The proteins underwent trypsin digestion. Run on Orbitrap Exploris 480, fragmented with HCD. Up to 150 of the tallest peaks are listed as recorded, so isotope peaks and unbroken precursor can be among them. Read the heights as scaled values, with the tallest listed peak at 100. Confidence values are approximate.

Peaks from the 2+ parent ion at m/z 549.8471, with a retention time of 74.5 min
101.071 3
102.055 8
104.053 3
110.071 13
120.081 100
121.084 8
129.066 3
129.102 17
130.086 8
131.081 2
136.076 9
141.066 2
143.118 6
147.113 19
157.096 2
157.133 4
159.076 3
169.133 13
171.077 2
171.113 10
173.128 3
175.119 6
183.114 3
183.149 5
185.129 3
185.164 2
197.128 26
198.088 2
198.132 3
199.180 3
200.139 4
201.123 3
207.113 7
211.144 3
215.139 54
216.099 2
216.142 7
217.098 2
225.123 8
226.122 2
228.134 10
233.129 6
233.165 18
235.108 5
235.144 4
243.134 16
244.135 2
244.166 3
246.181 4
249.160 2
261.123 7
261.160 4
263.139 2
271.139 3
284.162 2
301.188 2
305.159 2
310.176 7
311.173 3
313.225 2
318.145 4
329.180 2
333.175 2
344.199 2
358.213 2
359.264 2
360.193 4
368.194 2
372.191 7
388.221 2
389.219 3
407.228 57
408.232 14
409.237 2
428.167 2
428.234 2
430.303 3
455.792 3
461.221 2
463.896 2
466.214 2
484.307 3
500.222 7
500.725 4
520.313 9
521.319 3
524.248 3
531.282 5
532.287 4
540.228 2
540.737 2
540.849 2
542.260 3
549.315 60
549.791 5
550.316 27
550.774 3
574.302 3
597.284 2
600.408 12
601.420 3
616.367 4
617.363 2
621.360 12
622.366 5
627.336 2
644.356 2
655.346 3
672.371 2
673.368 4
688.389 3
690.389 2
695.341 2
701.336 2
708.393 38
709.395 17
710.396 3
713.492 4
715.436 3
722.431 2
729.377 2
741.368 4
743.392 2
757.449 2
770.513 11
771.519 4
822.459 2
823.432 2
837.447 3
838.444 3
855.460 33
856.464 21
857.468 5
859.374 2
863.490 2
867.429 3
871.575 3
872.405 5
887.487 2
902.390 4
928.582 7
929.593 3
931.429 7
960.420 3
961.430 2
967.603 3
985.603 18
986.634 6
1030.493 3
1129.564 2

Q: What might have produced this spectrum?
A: LGGTGLGLAIVK - 99%

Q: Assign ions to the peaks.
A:
m/z 147.11: y1
m/z 246.18: y2
m/z 359.26: y3
m/z 430.30: y4
m/z 600.41: y6
m/z 713.49: y7
m/z 770.51: y8
m/z 928.58: y10
m/z 985.60: y11
m/z 171.11: b2
m/z 228.13: b3
m/z 329.18: b4
m/z 129.10: y1-H2O
m/z 130.09: y1-NH3
m/z 455.79: y10-H2O 2+
m/z 311.17: b4-H2O
m/z 368.19: b5-H2O
m/z 143.12: a2
m/z 200.14: a3
m/z 301.19: a4
m/z 771.52: y8 isotope
m/z 929.59: y10 isotope
Probably mixed in: ELFSTLPYK (2+, m/z 549.30): b2 243.13, y2 310.18, y3 407.23, y4 520.31, y5 621.36, y6 708.39, y7 855.46